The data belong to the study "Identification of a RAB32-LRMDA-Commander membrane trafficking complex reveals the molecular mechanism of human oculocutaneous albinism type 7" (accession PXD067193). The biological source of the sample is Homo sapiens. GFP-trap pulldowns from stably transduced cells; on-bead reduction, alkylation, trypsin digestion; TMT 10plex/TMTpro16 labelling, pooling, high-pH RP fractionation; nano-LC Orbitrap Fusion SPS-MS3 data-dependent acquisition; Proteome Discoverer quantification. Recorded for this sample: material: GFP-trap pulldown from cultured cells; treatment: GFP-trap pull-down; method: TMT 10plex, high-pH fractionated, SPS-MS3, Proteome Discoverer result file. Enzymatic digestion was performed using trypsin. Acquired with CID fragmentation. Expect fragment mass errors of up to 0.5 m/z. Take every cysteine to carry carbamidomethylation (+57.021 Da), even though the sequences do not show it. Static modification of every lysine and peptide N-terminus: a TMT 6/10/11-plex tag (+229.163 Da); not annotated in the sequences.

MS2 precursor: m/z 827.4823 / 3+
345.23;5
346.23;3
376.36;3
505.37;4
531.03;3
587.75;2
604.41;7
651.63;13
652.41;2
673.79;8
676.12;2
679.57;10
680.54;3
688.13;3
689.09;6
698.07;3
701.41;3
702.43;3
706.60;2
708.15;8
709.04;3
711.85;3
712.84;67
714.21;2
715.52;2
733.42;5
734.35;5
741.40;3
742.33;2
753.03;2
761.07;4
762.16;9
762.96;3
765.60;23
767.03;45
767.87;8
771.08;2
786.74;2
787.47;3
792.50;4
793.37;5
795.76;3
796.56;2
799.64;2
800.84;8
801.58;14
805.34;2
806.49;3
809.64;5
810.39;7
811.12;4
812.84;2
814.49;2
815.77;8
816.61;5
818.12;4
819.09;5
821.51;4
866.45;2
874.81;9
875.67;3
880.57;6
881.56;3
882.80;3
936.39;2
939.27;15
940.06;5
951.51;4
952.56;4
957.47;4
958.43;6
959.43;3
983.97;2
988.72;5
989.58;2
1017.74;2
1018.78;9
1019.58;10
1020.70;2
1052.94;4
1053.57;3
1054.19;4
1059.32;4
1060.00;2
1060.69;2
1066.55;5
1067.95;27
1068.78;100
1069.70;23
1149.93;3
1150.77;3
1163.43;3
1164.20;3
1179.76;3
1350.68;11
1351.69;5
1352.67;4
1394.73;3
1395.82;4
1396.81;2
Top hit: TKPFQLQLDAFEVEK
Probability correct: 0.99
Modifications: only the fixed ones
Molecular formula: C107[13C]12H189N22[15N]3O31
Calculated mass: 2479.4295 Da
Precursor mass error: -1.8 ppm
Explained intensity: 17%
Bonds covered: 9 of 14
Taxon: Homo sapiens
Precursor neutral mass: 2479.425 Da
Annotation: y1 at 376.36, y2 at 505.37, y3 at 604.41, b7^2+ at 651.63, b8^2+ at 708.15, y4 at 733.42, b9^2+ at 765.60, b10^2+ at 800.84, b11^2+ at 874.81, y5 at 880.57, y5 isotope at 881.56, b12^2+ at 939.27, y6 at 951.51, b5 at 1060.69, y7 at 1066.55, y8 at 1179.76